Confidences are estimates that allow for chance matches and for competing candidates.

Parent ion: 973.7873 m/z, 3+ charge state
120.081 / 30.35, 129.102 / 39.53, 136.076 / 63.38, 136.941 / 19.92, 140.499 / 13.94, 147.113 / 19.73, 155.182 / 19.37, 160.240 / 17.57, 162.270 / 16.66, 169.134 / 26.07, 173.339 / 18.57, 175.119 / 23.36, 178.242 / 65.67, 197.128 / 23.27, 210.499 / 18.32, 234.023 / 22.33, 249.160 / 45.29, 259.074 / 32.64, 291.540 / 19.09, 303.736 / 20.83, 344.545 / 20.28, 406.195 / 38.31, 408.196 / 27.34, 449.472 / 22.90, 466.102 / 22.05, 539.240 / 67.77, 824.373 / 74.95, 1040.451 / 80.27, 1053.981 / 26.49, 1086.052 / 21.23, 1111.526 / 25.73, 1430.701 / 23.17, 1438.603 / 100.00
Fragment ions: 175.12 y1 +R; 539.24 y4 +GC[Carbamidomethyl]F; 824.37 y7 +GID; 1040.45 y9 +TN[Deamidated]; 1438.60 y12 +PWD; 1053.98 y19 2+; 406.20 b3 +LYE; 249.16 a2; 169.13 internal-PV-CO; 197.13 internal-PV; 408.20 internal-M[Oxidation]FL; 120.08 F immonium; 136.08 Y immonium
Ranked matches:
#1 LYEM[Oxidation]FLGPVEASKPWDTN[Deamidated]GIDGC[Carbamidomethyl]FR, high, 90%
PTMs: oxidation on M4, deamidation on N18 and carbamidomethylation on C23 | Molecular formula: C131H191N31O41S2 | Calculated monoisotopic mass: 2918.3255 Da | Mass error: +5.0 ppm | Matched intensity: 57% | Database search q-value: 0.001

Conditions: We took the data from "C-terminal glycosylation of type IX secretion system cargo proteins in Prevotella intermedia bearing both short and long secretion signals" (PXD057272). The analysed material came from Prevotella intermedia ATCC 25611 = DSM 20706. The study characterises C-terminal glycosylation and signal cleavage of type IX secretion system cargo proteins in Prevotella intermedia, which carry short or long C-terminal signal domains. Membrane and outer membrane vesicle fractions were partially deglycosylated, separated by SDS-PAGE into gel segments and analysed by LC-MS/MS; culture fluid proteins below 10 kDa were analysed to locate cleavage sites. Experimental condition: strain: ATCC 25611; medium: brain-heart infusion and tryptic soy broth with hemin, vitamin K and cysteine; time: 24 h growth. Enzyme: trypsin. The data come from Orbitrap Fusion Lumos.